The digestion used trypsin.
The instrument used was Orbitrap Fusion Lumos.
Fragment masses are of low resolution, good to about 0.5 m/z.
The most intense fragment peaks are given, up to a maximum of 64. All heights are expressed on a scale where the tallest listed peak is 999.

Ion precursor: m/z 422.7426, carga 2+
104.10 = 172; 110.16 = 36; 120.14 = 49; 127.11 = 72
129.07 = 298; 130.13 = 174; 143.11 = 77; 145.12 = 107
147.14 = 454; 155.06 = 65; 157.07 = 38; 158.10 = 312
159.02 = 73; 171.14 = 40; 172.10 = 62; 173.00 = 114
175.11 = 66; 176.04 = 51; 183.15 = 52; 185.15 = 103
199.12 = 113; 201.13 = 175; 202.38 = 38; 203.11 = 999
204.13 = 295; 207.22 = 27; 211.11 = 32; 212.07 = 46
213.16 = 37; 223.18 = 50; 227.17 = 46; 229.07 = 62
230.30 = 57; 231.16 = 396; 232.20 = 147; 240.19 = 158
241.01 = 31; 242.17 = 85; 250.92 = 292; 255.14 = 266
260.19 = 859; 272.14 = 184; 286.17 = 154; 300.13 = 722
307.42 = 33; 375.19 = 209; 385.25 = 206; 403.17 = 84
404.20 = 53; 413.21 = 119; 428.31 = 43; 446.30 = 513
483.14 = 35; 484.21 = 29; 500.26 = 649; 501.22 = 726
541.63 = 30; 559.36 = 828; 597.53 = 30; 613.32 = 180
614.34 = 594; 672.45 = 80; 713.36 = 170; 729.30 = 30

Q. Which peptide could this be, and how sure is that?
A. DGIIADIK (prob. 99%)

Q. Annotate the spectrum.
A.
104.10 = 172 unassigned; 110.16 = 36 unassigned; 120.14 = 49 unassigned; 127.11 = 72 unassigned
129.07 = 298 y1-18; 130.13 = 174 unassigned; 143.11 = 77 unassigned; 145.12 = 107 a2
147.14 = 454 y1; 155.06 = 65 b2-18; 157.07 = 38 unassigned; 158.10 = 312 unassigned
159.02 = 73 unassigned; 171.14 = 40 unassigned; 172.10 = 62 unassigned; 173.00 = 114 b2
175.11 = 66 unassigned; 176.04 = 51 unassigned; 183.15 = 52 unassigned; 185.15 = 103 unassigned
199.12 = 113 unassigned; 201.13 = 175 unassigned; 202.38 = 38 unassigned; 203.11 = 999 unassigned
204.13 = 295 unassigned; 207.22 = 27 unassigned; 211.11 = 32 unassigned; 212.07 = 46 unassigned
213.16 = 37 unassigned; 223.18 = 50 unassigned; 227.17 = 46 unassigned; 229.07 = 62 unassigned
230.30 = 57 unassigned; 231.16 = 396 unassigned; 232.20 = 147 unassigned; 240.19 = 158 unassigned
241.01 = 31 unassigned; 242.17 = 85 y2-18; 250.92 = 292 unassigned; 255.14 = 266 unassigned
260.19 = 859 y2; 272.14 = 184 unassigned; 286.17 = 154 b3; 300.13 = 722 unassigned
307.42 = 33 unassigned; 375.19 = 209 y3; 385.25 = 206 unassigned; 403.17 = 84 unassigned
404.20 = 53 unassigned; 413.21 = 119 unassigned; 428.31 = 43 y4-18; 446.30 = 513 y4
483.14 = 35 unassigned; 484.21 = 29 unassigned; 500.26 = 649 unassigned; 501.22 = 726 unassigned
541.63 = 30 unassigned; 559.36 = 828 y5; 597.53 = 30 unassigned; 613.32 = 180 unassigned
614.34 = 594 unassigned; 672.45 = 80 y6; 713.36 = 170 unassigned; 729.30 = 30 unassigned